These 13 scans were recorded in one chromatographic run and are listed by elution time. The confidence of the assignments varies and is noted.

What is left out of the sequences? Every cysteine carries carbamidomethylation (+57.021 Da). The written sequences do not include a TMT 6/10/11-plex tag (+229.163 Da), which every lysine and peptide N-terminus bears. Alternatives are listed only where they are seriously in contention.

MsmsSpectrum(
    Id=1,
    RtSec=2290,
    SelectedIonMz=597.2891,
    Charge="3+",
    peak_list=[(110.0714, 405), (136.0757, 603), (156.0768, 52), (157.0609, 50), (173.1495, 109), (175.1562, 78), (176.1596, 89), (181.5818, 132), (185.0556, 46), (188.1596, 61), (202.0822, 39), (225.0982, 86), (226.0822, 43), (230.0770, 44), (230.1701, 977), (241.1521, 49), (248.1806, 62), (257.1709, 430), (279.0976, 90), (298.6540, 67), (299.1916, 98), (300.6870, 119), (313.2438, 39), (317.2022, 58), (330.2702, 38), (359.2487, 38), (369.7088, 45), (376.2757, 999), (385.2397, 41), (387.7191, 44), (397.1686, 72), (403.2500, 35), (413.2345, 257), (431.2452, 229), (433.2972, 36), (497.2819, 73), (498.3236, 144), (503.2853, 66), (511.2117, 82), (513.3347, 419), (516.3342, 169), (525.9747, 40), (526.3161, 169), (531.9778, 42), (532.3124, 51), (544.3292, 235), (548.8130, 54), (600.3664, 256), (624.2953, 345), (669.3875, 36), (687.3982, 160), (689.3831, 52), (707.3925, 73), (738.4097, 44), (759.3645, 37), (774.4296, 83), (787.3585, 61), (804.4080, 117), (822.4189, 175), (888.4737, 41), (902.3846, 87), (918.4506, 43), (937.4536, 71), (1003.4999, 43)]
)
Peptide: SNIY(+79.97)N(+0.98)NSSSHK (0.85) / another sequence or form (0.15)
Mass error: +0.3 ppm
Annotated peaks:
110.0714 immonium H
136.0757 immonium Y
202.0822 internal-NS
225.0982 internal-SH
230.0770 internal-N(+0.98)N
230.1701 whole tag
257.1709 y2^2
300.6870 y3^2
317.2022 b1
359.2487 y1-NH3
376.2757 y1
387.7191 y5^2
403.2500 a2
413.2345 b2-H2O
431.2452 b2
513.3347 y2
516.3342 a3
526.3161 b3-H2O
544.3292 b3
600.3664 y3
669.3875 y4-H2O
687.3982 y4
759.3645 a4
774.4296 y5
787.3585 b4
888.4737 y6
902.3846 b5
1003.4999 y7

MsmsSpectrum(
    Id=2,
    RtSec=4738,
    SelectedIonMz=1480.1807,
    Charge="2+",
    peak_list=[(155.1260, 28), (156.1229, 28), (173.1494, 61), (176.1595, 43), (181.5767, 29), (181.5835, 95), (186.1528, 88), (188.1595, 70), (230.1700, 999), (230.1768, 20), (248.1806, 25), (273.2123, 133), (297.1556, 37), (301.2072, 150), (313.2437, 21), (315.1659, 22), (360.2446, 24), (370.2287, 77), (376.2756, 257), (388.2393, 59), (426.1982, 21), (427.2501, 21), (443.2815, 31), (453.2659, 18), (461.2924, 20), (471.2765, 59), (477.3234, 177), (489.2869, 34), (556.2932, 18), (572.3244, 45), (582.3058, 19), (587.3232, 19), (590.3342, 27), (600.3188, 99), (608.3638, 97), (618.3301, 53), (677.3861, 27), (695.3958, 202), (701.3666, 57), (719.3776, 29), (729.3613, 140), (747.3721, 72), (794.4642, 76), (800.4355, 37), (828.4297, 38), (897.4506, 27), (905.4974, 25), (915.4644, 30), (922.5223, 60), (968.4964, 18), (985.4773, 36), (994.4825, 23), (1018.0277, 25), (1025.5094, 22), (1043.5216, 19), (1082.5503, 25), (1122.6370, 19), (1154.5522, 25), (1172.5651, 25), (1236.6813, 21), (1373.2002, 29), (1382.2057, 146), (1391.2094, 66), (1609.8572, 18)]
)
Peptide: ASTEEVS(+79.97)QERS(+79.97)ENSIQVSMTK with an M+1 precursor (0.98)
Annotated peaks:
230.1700 whole tag
273.2123 a1
297.1556 internal-NSI-H2O
301.2072 b1
315.1659 internal-NSI
360.2446 a2
370.2287 b2-H2O
376.2756 y1
388.2393 b2
461.2924 a3
471.2765 b3-H2O
477.3234 y2
489.2869 b3
590.3342 a4
600.3188 b4-H2O
608.3638 y3
618.3301 b4
677.3861 y4-H2O
695.3958 y4
719.3776 a5
729.3613 b5-H2O
747.3721 b5
794.4642 y5
828.4297 b6-H2O
905.4974 y6-NH3
915.4644 b7-H3PO4
922.5223 y6
1043.5216 b8-H3PO4
1122.6370 y8
1172.5651 b9-H3PO4
1236.6813 y9

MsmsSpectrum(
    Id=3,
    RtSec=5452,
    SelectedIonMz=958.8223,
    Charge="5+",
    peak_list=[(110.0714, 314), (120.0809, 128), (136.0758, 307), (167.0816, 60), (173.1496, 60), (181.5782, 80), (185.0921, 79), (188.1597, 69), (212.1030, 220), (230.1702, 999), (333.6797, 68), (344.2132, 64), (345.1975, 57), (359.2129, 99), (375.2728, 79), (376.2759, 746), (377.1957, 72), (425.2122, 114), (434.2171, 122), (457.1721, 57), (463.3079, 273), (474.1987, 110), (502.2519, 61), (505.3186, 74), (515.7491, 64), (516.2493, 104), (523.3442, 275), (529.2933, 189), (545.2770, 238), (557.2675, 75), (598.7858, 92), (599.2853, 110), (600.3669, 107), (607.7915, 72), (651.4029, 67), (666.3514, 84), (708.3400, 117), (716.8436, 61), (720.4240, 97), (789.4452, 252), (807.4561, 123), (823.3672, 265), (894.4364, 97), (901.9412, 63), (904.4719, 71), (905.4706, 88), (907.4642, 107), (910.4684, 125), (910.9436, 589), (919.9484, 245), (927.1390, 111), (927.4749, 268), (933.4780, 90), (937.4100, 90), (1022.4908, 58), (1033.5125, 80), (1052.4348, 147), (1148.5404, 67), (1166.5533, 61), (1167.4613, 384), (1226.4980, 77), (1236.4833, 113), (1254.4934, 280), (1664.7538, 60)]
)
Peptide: NANHSNYT(+79.97)TAQATTNGYEAIGENTFEHGTSFEN(+0.98)CFHSK with an M+1 precursor (0.65) / NANHSNYT(+79.97)TAQATTN(+0.98)GYEAIGENTFEHGTSFENCFHSK with an M+1 precursor (0.20) / another sequence or form (0.15)
Annotated peaks (first sequence):
110.0714 immonium H
120.0809 immonium F
136.0758 immonium Y
230.1702 whole tag
333.6797 b4^2
344.2132 b1
376.2759 y1
377.1957 b5^2
425.2122 b6-H2O^2
434.2171 b6^2
463.3079 y2
515.7491 b7^2
516.2493 b7^2 isotope
529.2933 b3
557.2675 b8-H3PO4^2
600.3669 y3
607.7915 b9-H3PO4^2
666.3514 b4
907.4642 y5
1022.4908 y6

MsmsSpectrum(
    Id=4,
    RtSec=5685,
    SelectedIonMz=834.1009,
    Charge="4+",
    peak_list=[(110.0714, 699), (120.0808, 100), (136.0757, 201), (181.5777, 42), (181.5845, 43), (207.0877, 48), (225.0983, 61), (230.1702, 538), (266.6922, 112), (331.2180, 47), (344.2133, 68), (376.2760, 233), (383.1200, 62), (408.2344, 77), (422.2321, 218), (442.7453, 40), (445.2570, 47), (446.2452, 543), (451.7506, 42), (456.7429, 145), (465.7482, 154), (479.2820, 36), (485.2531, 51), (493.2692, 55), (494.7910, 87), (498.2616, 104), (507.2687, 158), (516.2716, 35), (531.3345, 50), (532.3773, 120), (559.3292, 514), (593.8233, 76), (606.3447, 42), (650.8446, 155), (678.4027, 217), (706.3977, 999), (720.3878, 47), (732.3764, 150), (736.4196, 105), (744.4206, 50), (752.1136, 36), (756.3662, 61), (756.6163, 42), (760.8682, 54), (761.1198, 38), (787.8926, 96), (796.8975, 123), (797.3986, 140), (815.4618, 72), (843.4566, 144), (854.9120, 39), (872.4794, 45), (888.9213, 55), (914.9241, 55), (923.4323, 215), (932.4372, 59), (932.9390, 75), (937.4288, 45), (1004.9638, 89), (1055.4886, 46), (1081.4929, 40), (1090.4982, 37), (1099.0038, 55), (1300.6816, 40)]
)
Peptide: TDLFHST(+79.97)YSS(+79.97)DEYNS(+79.97)EVQNDRK (0.15) / TDLFHST(+79.97)YS(+79.97)SDEYNS(+79.97)EVQNDRK (0.15) / TDLFHS(+79.97)TYS(+79.97)SDEYNS(+79.97)EVQNDRK (0.15) / TDLFHS(+79.97)TYSS(+79.97)DEYNS(+79.97)EVQNDRK (0.15) / another sequence or form (0.40)
Annotated peaks (first sequence):
110.0714 immonium H
120.0808 immonium F
136.0757 immonium Y
207.0877 internal-HS-H2O
225.0983 internal-HS
230.1702 whole tag
266.6922 y2^2
331.2180 b1
376.2760 y1
422.2321 b5^2
445.2570 y5^2
446.2452 b2
456.7429 b6-H2O^2
465.7482 b6^2
485.2531 internal-LFHS
494.7910 y6^2
507.2687 b7-H3PO4^2
531.3345 a3
532.3773 y2
559.3292 b3
593.8233 y8-H3PO4^2
650.8446 y9-H3PO4^2
678.4027 a4
706.3977 b4
732.3764 y10-H3PO4^2
744.4206 y4-NH3
796.8975 y11-H3PO4^2
797.3986 y11-H3PO4^2 isotope
815.4618 a5
843.4566 b5
872.4794 y5-NH3
1300.6816 y9-H3PO4

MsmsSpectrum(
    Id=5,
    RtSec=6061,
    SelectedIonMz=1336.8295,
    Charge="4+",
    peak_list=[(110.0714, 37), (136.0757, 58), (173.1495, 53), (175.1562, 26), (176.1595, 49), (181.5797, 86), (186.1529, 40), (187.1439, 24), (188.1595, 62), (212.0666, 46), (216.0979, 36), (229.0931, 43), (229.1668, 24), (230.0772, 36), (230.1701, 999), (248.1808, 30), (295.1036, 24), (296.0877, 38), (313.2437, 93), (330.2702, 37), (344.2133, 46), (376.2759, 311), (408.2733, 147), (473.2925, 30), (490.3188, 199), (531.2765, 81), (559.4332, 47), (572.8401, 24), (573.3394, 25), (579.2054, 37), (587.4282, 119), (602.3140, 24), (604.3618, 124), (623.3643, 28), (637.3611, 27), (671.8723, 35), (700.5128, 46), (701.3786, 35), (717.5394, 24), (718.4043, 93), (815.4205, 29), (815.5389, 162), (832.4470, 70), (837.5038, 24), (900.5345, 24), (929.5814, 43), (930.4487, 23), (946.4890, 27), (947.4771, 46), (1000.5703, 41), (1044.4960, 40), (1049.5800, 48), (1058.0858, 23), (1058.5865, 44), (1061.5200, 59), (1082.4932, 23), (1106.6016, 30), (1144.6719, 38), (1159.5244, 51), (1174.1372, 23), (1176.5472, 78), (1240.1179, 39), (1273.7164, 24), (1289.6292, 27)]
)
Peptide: KLDNTNES(+79.97)VKSNDNY(+79.97)T(+79.97)Y(+79.97)ESDVSDTNNTIDNNNNNNK (0.20) / KLDNTNESVKS(+79.97)NDNYT(+79.97)Y(+79.97)ES(+79.97)DVSDTNNTIDNNNNNNK (0.05) / KLDNTNESVKS(+79.97)NDNY(+79.97)T(+79.97)YES(+79.97)DVSDTNNTIDNNNNNNK (0.05) / KLDNTNESVKS(+79.97)NDNYT(+79.97)Y(+79.97)ESDVS(+79.97)DTNNTIDNNNNNNK (0.05) / another sequence or form (0.65)
Annotated peaks (first sequence):
136.0757 immonium Y
216.0979 internal-NT
229.0931 internal-NN
230.0772 internal-DN
230.1701 whole tag
376.2759 y1
408.2733 b3^2
473.2925 y2-NH3
490.3188 y2
559.4332 a1
572.8401 b6^2
573.3394 b6^2 isotope
587.4282 b1
604.3618 y3
637.3611 b7^2
671.8723 b8-H3PO4^2
700.5128 b2
701.3786 y4-NH3
718.4043 y4
815.4205 y5-NH3
815.5389 b3
832.4470 y5
929.5814 b4
946.4890 y6
1000.5703 b12-H3PO4^2
1058.0858 b13-H3PO4^2
1058.5865 b13-H3PO4^2 isotope
1144.6719 b6
1273.7164 b7

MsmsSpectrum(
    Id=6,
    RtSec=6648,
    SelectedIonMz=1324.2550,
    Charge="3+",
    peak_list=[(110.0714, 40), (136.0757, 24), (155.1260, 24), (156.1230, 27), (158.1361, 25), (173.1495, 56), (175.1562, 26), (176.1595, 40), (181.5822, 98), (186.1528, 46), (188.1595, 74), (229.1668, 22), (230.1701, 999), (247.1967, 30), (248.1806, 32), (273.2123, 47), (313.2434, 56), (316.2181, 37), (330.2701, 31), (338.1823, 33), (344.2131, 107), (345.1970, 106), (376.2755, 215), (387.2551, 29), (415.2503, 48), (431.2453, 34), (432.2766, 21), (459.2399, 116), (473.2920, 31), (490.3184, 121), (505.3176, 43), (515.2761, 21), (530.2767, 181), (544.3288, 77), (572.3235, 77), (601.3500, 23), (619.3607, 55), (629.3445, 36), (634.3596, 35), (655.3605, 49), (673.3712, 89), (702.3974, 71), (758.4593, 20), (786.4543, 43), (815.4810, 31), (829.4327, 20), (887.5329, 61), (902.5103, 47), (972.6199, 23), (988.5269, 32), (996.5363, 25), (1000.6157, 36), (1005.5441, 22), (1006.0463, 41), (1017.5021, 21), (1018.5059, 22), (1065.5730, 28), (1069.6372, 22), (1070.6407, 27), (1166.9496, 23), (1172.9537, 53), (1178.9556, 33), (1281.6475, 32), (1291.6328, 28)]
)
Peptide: none found

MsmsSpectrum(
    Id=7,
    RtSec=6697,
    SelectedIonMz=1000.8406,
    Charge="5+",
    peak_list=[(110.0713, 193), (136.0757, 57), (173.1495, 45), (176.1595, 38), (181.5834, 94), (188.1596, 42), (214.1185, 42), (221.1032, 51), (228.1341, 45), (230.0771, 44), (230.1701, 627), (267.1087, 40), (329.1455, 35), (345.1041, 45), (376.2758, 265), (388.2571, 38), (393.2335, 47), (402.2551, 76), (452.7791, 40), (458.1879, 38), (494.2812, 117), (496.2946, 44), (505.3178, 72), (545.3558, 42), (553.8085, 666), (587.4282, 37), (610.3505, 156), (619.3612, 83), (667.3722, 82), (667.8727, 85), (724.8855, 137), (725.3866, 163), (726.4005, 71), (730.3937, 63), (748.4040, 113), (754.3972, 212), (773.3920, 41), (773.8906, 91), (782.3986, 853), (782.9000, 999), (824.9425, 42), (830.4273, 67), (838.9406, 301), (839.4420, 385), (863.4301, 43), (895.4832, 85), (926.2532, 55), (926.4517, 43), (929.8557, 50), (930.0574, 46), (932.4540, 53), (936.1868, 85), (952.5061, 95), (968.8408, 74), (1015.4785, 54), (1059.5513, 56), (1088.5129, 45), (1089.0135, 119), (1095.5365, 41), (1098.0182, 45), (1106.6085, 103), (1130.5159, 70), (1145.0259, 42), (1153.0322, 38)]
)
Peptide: KSETSDINDDLINVDM(+15.99)HEFS(+79.97)NNEKDES(+79.97)S(+79.97)DENEK (0.85) / another sequence or form (0.15)
Mass error: -0.5 ppm
Annotated peaks:
110.0713 immonium H
214.1185 internal-NV
228.1341 internal-IN
230.0771 internal-ND
230.1701 whole tag
267.1087 internal-HE
329.1455 internal-NVD
345.1041 internal-NDD
376.2758 y1
402.2551 b3^2
452.7791 b4^2
458.1879 internal-DIND
496.2946 b5^2
505.3178 y2
553.8085 b6^2
587.4282 b1
610.3505 b7^2
619.3612 y3
667.3722 b8^2
667.8727 b8^2 isotope
724.8855 b9^2
725.3866 b9^2 isotope
730.3937 y4-H2O
748.4040 y4
773.3920 b10-H2O^2
773.8906 b10-NH3^2
782.3986 b10^2
782.9000 b10^2 isotope
830.4273 b11-NH3^2
838.9406 b11^2
839.4420 b11^2 isotope
863.4301 y5
895.4832 b12^2
932.4540 y6-H3PO4
952.5061 b13^2
1059.5513 b15^2
1106.6085 b6

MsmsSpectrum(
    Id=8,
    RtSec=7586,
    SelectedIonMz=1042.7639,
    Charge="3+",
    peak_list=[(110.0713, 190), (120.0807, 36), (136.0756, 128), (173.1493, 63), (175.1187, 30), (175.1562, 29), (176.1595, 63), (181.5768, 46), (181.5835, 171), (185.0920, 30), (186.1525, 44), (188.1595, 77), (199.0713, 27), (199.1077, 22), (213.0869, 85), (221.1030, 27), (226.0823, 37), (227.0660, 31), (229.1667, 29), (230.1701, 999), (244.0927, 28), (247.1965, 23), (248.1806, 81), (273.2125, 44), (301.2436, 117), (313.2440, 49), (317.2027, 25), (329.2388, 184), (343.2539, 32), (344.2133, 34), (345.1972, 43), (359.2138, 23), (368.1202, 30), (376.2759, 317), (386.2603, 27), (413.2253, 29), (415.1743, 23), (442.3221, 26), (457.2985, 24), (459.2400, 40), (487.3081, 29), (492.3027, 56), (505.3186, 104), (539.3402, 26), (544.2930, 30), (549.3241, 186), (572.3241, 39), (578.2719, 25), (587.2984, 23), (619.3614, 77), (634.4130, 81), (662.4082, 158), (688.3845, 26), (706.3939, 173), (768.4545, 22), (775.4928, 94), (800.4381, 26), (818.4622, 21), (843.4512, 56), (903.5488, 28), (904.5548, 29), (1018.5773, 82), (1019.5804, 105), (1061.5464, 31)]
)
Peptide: VYGILQDYNS(+79.97)DS(+79.97)NES(+79.97)EHSNEK (0.25) / VYGILQDY(+79.97)NSDS(+79.97)NES(+79.97)EHSNEK (0.25) / VYGILQDY(+79.97)NS(+79.97)DS(+79.97)NESEHSNEK (0.20) / VYGILQDY(+79.97)NS(+79.97)DSNES(+79.97)EHSNEK (0.20)
Annotated peaks (first sequence):
110.0713 immonium H
136.0756 immonium Y
230.1701 whole tag
244.0927 internal-QD
301.2436 a1
329.2388 b1
376.2759 y1
413.2253 y5-H2O^2
487.3081 y2-H2O
492.3027 b2
505.3186 y2
549.3241 b3
619.3614 y3
634.4130 a4
662.4082 b4
688.3845 y4-H2O
706.3939 y4
775.4928 b5
843.4512 y5
903.5488 b6
904.5548 b6 isotope
1018.5773 b7

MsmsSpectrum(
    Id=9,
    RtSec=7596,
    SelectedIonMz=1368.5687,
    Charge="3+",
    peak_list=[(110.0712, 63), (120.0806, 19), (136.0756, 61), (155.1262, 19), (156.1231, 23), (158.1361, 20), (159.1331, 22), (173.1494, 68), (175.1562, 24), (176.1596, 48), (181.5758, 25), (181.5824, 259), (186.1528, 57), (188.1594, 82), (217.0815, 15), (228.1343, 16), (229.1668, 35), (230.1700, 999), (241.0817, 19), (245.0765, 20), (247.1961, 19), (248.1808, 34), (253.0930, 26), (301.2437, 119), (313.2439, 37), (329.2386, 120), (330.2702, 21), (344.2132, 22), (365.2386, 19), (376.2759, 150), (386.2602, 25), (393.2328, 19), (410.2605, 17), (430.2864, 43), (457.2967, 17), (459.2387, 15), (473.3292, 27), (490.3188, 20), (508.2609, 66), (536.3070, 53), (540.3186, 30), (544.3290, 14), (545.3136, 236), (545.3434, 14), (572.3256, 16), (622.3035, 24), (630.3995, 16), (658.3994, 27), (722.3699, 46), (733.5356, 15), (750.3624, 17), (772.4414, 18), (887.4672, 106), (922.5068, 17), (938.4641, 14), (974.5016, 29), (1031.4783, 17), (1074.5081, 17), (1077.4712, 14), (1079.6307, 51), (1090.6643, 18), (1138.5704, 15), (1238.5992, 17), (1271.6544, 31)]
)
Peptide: VTDLNDSY(+79.97)S(+79.97)FLNSSRS(+79.97)S(+79.97)DEENDKGECK (0.05) / VTDLNDSY(+79.97)S(+79.97)FLNSS(+79.97)RSS(+79.97)DEENDKGECK (0.05) / VTDLNDSY(+79.97)S(+79.97)FLNS(+79.97)SRSS(+79.97)DEENDKGECK (0.05) / VTDLNDSYS(+79.97)FLNS(+79.97)SRS(+79.97)S(+79.97)DEENDKGECK (0.05) / another sequence or form (0.80)
Annotated peaks (first sequence):
120.0806 immonium F
136.0756 immonium Y
230.1700 whole tag
301.2437 a1
329.2386 b1
376.2759 y1
430.2864 b2
536.3070 y2
540.3186 y5^2
544.3290 internal-KGE
545.3136 b3
630.3995 a4
658.3994 b4
722.3699 y4
772.4414 b5
887.4672 b6
974.5016 b7
1079.6307 y5

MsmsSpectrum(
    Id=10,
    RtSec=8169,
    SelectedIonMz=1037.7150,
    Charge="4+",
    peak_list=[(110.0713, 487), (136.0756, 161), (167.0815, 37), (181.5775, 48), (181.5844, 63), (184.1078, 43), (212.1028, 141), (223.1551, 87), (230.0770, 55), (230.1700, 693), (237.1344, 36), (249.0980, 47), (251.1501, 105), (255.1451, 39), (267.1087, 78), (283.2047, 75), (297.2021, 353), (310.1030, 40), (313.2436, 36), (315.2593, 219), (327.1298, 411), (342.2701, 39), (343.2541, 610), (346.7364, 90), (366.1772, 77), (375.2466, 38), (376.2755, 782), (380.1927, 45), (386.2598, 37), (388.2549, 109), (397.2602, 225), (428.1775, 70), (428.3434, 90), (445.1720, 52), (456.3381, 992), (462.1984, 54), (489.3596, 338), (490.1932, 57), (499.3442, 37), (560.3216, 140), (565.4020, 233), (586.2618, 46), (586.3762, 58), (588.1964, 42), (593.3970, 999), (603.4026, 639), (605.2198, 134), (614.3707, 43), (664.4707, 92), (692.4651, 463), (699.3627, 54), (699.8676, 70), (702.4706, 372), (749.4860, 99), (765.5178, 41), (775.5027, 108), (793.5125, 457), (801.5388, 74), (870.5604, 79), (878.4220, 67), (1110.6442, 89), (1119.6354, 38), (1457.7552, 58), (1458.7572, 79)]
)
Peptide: IIHVTPNDYDEGDGYVEHIYS(+79.97)DGS(+79.97)NS(+79.97)VVNIK (0.20) / IIHVTPNDYDEGDGYVEHIY(+79.97)S(+79.97)DGSNS(+79.97)VVNIK (0.20) / IIHVTPNDYDEGDGY(+79.97)VEHIYS(+79.97)DGSNS(+79.97)VVNIK (0.15) / IIHVTPNDYDEGDGYVEHIY(+79.97)SDGS(+79.97)NS(+79.97)VVNIK (0.10) / another sequence or form (0.35)
Annotated peaks (first sequence):
110.0713 immonium H
136.0756 immonium Y
184.1078 internal-PN-CO
212.1028 internal-PN
223.1551 internal-IH-CO
230.0770 internal-ND
230.1700 whole tag
237.1344 internal-HV
249.0980 internal-EH-H2O
251.1501 internal-IH
267.1087 internal-EH
297.2021 b3^2
315.2593 a1
327.1298 internal-PND
343.2541 b1
346.7364 b4^2
366.1772 internal-VEH
376.2755 y1
380.1927 internal-EHI
388.2549 b5-H2O^2
397.2602 b5^2
428.1775 internal-TPND
428.3434 a2
456.3381 b2
489.3596 y2
490.1932 internal-PNDY
560.3216 b8^2
565.4020 a3
586.3762 y3-NH3
593.3970 b3
603.4026 y3
605.2198 internal-PNDYD
664.4707 a4
692.4651 b4
699.3627 b10^2
699.8676 b10^2 isotope
702.4706 y4
765.5178 a5
775.5027 b5-H2O
793.5125 b5
801.5388 y5
870.5604 y6-H3PO4
878.4220 b14^2
1119.6354 b8

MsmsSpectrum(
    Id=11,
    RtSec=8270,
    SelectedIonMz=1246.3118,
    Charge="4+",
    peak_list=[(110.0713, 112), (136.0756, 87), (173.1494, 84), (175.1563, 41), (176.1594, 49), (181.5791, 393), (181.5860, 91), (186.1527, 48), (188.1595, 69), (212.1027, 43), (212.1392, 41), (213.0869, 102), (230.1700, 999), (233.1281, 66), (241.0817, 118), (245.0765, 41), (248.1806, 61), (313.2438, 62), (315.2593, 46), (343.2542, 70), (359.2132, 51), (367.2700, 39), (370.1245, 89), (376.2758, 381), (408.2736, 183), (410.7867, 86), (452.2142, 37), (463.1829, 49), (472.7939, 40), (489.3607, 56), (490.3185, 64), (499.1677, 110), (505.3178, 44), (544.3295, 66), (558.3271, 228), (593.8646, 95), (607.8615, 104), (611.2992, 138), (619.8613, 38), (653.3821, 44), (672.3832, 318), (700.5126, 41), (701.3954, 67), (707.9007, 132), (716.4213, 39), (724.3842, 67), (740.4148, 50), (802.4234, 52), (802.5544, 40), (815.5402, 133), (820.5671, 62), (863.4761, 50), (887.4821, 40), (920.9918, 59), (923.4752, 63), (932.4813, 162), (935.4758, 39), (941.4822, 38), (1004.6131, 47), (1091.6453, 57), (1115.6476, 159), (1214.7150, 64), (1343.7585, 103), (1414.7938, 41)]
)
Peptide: LKDEGNVEALT(+79.97)DDGEEGS(+79.97)IDEADPYSDYFSS(+79.97)DSKK (0.75) / LKDEGNVEALT(+79.97)DDGEEGS(+79.97)IDEADPYSDYFS(+79.97)SDSKK (0.20)
Annotated peaks (first sequence):
136.0756 immonium Y
213.0869 internal-DP
230.1700 whole tag
245.0765 internal-DE
315.2593 a1
343.2542 b1
367.2700 y2^2
376.2758 y1
408.2736 b3^2
410.7867 y3^2
463.1829 internal-DPYS
472.7939 b4^2
558.3271 b6^2
607.8615 b7^2
619.8613 y7-H3PO4^2
672.3832 b8^2
700.5126 b2
701.3954 y8-H3PO4^2
707.9007 b9^2
802.4234 y10-H3PO4^2
802.5544 y3-H2O
815.5402 b3
820.5671 y3
863.4761 b12-H3PO4^2
920.9918 b13-H3PO4^2
932.4813 y12-H3PO4^2
1004.6131 y5-H3PO4
1091.6453 y6-H3PO4
1115.6476 b6
1214.7150 b7
1343.7585 b8
1414.7938 b9

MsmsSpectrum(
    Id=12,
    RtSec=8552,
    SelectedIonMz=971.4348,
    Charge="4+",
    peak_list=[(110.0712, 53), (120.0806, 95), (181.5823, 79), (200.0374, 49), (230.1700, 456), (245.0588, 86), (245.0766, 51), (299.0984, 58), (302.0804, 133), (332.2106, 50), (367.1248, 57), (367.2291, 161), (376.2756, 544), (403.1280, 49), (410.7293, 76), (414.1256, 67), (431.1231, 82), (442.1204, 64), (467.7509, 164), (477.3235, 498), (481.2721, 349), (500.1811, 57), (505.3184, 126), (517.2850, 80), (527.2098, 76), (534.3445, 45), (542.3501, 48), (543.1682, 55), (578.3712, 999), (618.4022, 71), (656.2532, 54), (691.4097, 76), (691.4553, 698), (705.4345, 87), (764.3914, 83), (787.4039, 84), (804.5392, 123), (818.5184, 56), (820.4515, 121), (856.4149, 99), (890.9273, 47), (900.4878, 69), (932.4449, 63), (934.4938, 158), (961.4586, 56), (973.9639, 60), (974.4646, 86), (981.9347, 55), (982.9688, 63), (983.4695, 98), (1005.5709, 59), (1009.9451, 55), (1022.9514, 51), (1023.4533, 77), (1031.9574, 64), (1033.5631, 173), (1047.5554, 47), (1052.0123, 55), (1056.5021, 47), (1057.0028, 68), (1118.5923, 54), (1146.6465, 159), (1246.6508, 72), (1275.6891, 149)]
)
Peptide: HNPLENVIEHDS(+79.97)DS(+79.97)TTFLS(+79.97)NDDEIITTK (0.20) / HNPLENVIEHDS(+79.97)DS(+79.97)TT(+79.97)FLSNDDEIITTK (0.15) / HNPLENVIEHDS(+79.97)DSTT(+79.97)FLS(+79.97)NDDEIITTK (0.15) / HNPLENVIEHDS(+79.97)DS(+79.97)T(+79.97)TFLSNDDEIITTK (0.15) / another sequence or form (0.35)
Annotated peaks (first sequence):
110.0712 immonium H
120.0806 immonium F
230.1700 whole tag
245.0766 internal-DE
367.2291 b1
376.2756 y1
410.7293 b5^2
467.7509 b6^2
477.3235 y2
481.2721 b2
517.2850 b7^2
578.3712 y3
691.4097 b4
691.4553 y4
764.3914 b11^2
804.5392 y5
820.4515 b5
856.4149 b13-H3PO4^2
934.4938 b6
1005.5709 a7
1033.5631 b7
1146.6465 b8
1275.6891 b9

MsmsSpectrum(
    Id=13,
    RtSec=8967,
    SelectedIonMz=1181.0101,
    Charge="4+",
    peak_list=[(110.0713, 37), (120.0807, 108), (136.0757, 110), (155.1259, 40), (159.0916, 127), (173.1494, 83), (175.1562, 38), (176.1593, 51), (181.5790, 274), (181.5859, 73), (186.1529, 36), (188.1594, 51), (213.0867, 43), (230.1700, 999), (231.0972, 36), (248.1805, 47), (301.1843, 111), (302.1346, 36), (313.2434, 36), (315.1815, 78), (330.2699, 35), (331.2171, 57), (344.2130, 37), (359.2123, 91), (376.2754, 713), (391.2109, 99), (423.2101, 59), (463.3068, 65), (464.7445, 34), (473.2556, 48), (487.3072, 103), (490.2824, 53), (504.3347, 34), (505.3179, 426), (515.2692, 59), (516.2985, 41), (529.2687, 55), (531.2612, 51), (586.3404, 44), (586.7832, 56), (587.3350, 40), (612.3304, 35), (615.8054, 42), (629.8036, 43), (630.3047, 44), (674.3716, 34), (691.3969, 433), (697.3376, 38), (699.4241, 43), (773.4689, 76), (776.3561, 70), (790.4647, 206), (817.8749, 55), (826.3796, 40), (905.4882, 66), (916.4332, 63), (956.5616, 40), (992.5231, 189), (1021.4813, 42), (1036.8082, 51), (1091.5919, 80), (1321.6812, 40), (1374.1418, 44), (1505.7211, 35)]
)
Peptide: ENRM(+15.99)S(+79.97)FENS(+79.97)YETFFEKESDIS(+79.97)DTEVSDVWEK (0.10) / ENRM(+15.99)S(+79.97)FENSYETFFEKES(+79.97)DIS(+79.97)DTEVSDVWEK (0.10) / ENRM(+15.99)S(+79.97)FENS(+79.97)YETFFEKES(+79.97)DISDTEVSDVWEK (0.10) / ENRM(+15.99)S(+79.97)FENSY(+79.97)ETFFEKESDIS(+79.97)DTEVSDVWEK (0.10) / another sequence or form (0.60)
Annotated peaks (first sequence):
120.0807 immonium F
136.0757 immonium Y
159.0916 immonium W
213.0867 internal-ET-H2O
230.1700 whole tag
231.0972 internal-ET
302.1346 internal-VSD
315.1815 b3^2
331.2171 a1
359.2123 b1
376.2754 y1
423.2101 b5-H3PO4^2
473.2556 b2
487.3072 y2-H2O
505.3179 y2
612.3304 b3-NH3
674.3716 y3-NH3
691.3969 y3
790.4647 y4
905.4882 y5
992.5231 y6
1091.5919 y7
1321.6812 y9
1505.7211 y11-H3PO4

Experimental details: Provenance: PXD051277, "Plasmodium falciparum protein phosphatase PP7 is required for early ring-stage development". The sample comes from Plasmodium falciparum 3D7. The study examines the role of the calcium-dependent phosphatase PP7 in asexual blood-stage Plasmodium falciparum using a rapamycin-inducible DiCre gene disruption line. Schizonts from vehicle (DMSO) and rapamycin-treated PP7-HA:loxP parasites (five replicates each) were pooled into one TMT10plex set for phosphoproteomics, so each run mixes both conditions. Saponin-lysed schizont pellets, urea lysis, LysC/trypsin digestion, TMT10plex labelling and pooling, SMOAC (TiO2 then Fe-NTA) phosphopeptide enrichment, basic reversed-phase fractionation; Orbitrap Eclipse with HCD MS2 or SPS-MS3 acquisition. Sample conditions: strain: 3D7 DiCre PP7-HA:loxP; material: schizonts (saponin-lysed parasite pellet); medium: RPMI 1640 with Albumax II in human erythrocytes; extract: SMOAC phosphopeptide enrichment, basic reversed-phase fractionation; tmt channels: vehicle (DMSO) vs rapamycin-induced PP7 disruption, 5 each; fraction: fraction 4. The peptides come from proteins digested with trypsin. Setup: Orbitrap Eclipse, HCD.